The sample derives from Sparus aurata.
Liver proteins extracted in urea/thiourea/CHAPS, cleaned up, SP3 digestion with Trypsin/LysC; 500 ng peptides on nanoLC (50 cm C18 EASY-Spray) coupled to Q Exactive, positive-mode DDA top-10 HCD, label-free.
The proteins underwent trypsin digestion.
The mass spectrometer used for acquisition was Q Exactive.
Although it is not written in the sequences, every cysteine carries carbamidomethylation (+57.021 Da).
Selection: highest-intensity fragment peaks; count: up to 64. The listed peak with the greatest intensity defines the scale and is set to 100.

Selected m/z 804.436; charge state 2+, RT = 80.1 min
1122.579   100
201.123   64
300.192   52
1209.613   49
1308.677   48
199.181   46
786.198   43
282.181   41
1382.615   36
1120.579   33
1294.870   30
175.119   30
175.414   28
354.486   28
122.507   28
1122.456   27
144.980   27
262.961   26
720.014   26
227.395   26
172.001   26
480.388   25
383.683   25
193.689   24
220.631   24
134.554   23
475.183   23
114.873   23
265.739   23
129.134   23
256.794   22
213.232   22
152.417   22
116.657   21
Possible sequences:
  VTVVSPSDTVIYTAR (fairly confident, 90%)
Mods: none | Chemical formula: C71H118N18O24 | Explained intensity: 34% | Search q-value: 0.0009 | From protein: Aminopeptidase NAALADL1 (NAALADL1, A0A671WYT7) | Residues: 121-135 | Taxon: Sparus aurata | Neutral mass: 1606.857 Da
Ions assigned: y(1) (175.119); b(2) (201.123); b(3)-H2O (282.181); b(3) (300.192); y(10) (1122.579); y(11) (1209.613); y(12) (1308.677)